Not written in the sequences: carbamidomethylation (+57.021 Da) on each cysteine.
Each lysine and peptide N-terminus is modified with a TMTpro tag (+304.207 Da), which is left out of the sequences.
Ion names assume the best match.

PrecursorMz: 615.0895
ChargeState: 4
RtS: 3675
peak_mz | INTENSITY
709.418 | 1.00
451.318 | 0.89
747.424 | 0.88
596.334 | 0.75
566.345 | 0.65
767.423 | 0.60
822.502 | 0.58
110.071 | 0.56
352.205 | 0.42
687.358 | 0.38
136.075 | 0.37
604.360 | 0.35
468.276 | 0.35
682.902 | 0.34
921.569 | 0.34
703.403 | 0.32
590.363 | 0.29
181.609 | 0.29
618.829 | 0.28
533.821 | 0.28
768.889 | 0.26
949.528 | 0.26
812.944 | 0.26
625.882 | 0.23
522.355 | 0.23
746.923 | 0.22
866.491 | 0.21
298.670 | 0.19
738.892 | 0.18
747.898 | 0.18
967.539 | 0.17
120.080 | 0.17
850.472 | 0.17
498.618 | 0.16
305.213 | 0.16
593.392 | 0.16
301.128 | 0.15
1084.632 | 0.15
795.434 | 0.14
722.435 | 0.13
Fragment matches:
immonium H: 110.071
immonium F: 120.080
immonium Y: 136.075
internal YH: 301.128
tag ion: 305.213
y3++: 352.205
y1: 451.318
b1: 468.276
y2: 566.345
b2: 596.334
y8++: 618.829
y9++: 687.358
y3: 703.403
b3: 709.418
b10-H2O++: 738.892
b10++: 747.898
y10++: 768.889
b11-H2O++: 795.434
b4: 822.502
y4: 850.472
b5: 921.569
b6: 1084.632
Candidates, best first:
1. YQLLVYHADSLFHDK: 99%
Chemical formula: C103[13C]14H175N23[15N]4O30; Calculated monoisotopic mass: 2456.3349 Da; Error: -2.5 ppm; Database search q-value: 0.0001; Organism: Homo sapiens; Neutral mass: 2456.329 Da

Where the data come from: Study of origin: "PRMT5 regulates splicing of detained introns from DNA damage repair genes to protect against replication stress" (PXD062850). organism=Homo sapiens. Sample details: material: Merkel cell carcinoma cells. Peptides were generated by digestion with trypsin. Recorded with HCD fragmentation (instrument: Orbitrap Eclipse).